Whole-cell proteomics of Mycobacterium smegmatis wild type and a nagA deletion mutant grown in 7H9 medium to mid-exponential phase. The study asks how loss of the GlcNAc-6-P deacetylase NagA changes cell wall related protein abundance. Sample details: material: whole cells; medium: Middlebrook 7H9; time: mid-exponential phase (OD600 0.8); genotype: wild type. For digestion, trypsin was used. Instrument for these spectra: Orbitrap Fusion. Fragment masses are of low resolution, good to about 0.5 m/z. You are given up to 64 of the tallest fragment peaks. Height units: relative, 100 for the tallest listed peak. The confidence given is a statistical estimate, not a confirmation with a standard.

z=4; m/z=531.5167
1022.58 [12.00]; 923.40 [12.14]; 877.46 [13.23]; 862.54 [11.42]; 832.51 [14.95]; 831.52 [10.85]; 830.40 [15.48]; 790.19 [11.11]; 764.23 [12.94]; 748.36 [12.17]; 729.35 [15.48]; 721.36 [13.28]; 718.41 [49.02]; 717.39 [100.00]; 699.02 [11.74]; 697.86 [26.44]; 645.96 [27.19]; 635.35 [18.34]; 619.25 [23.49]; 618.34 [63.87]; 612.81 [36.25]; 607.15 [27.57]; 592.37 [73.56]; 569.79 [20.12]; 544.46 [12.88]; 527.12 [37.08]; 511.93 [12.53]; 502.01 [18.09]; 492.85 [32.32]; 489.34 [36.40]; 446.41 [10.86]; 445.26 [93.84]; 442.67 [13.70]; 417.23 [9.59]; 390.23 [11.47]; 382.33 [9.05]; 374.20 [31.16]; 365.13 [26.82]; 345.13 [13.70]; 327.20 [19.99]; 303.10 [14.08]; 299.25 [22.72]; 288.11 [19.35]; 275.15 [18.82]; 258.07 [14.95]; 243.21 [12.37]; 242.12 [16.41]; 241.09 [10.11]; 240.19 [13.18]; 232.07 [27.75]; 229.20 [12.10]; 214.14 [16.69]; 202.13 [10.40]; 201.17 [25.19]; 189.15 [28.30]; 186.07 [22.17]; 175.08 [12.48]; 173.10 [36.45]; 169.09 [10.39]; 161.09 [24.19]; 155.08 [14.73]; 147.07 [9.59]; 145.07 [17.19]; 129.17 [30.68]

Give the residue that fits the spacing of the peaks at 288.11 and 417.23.
The gap equals 129.12 and corresponds to glutamate (E), which has a residue mass of 129.04.

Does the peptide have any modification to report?
Nope.

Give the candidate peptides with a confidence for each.
GMVEKPRPEDAPSHFAAAGR
Probability correct: 0.99

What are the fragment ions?
161.09 -> a2, 175.08 -> y1, 189.15 -> b2, 214.14 -> y2-H2O, 232.07 -> y2, 288.11 -> b3, 303.10 -> y3, 374.20 -> y4, 417.23 -> b4, 445.26 -> y5, 446.41 -> y5 13C, 492.85 -> y10++, 592.37 -> y6, 612.81 -> y17+++, 697.86 -> b13++, 729.35 -> y7, 790.19 -> y15++, 877.46 -> b8-H2O

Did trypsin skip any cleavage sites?
None.

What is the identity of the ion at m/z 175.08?
The peak at m/z 175.08 is assigned to y1, which represents the last residue (R), charge 1+.